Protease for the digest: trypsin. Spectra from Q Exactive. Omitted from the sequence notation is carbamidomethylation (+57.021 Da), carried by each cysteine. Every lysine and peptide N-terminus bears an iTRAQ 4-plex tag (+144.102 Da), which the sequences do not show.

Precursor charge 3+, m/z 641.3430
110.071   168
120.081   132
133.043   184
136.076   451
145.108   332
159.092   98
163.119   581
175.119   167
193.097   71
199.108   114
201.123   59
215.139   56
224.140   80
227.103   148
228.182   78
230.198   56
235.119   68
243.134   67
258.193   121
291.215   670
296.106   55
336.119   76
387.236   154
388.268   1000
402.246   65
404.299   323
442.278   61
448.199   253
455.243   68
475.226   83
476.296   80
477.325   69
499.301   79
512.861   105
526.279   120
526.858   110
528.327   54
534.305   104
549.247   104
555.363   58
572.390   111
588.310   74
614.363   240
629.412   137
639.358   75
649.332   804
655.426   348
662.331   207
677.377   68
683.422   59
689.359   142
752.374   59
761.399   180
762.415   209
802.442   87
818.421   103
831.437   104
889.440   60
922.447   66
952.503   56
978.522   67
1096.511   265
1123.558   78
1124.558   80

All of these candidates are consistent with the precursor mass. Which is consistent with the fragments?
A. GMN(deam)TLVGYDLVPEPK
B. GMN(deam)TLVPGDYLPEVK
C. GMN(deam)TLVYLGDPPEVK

Option: A; peptide: GMN(deam)TLVGYDLVPEPK. b and y ions that find a matching peak: 9 for A, 5 for B and 5 for C.

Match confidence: highly likely, 95%
Fragment annotation: 136.076 is imm. Y; 145.108 is whole tag; 291.215 is y1; 336.119 is int(GYD); 388.268 is y2; 448.199 is b3; 499.301 is y3-18; 549.247 is b4; 614.363 is y4; 662.331 is b5; 761.399 is b6; 818.421 is b7; 1096.511 is b9